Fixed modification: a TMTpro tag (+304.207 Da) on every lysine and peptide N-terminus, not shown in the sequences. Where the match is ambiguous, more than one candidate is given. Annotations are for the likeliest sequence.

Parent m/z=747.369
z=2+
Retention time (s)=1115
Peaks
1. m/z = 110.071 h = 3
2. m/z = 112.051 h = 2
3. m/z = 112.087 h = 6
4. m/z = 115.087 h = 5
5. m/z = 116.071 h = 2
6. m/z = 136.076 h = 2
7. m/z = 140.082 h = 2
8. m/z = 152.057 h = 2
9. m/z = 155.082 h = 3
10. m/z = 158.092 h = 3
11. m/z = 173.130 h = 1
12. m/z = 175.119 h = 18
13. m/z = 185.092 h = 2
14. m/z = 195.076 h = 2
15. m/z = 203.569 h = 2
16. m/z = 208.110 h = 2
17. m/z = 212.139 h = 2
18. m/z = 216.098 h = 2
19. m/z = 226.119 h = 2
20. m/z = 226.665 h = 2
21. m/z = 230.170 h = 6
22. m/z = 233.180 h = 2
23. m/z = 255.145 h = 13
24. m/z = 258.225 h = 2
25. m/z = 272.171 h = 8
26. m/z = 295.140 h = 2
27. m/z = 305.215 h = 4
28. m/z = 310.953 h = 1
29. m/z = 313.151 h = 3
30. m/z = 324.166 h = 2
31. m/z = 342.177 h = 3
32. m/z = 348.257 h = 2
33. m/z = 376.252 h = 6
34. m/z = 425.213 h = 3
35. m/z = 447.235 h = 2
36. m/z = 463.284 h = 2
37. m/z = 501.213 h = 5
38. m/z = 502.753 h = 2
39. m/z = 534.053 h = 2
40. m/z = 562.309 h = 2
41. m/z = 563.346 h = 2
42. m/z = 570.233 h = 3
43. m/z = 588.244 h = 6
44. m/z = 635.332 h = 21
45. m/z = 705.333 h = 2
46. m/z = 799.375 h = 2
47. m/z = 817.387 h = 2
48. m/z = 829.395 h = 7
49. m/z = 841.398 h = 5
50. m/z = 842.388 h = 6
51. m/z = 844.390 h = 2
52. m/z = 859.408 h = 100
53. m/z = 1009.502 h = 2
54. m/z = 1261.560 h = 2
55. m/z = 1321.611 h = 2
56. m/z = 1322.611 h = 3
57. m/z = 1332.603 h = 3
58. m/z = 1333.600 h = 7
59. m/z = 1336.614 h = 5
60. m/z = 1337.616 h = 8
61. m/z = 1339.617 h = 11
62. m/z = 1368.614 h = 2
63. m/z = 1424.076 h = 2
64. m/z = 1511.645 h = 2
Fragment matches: 175.119 -> y1 +R, 272.171 -> y2 +P, 705.333 -> y7, 859.408 -> y9 +PG, 376.252 -> b1 +A, 463.284 -> b2 +S, 635.332 -> b4 +GD, 158.092 -> y1-NH3, 255.145 -> y2-NH3, 342.177 -> y3-NH3, 841.398 -> y9-H2O, 842.388 -> y9-NH3, 348.257 -> a1, 155.082 -> internal PG, 185.092 -> internal SP, 216.098 -> internal GAS, 226.119 -> internal PGA, 313.151 -> internal PGAS, 501.213 -> internal PGASGM, 112.087 -> imm(R-NH3), 305.215 -> tag ion
Assignment: ASGDPGASGMSPR
Confidence: confident, 99%
Modifications: only the fixed ones; Molecular formula: C54[13C]7H101N17[15N]2O22S; Calculated mass: 1492.7265 Da; Protein: Putative RNA-binding protein 15B (RBM15B, Q8NDT2); Position in protein: 99-111; Neutral mass: 1492.723 Da

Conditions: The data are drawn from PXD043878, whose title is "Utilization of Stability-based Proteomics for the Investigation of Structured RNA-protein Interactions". This sample is of Homo sapiens origin. Sample conditions: strain: LNCaP; material: nuclear lysate. The peptides come from proteins digested with trypsin. Spectra were recorded on Orbitrap Exploris 480 using HCD fragmentation.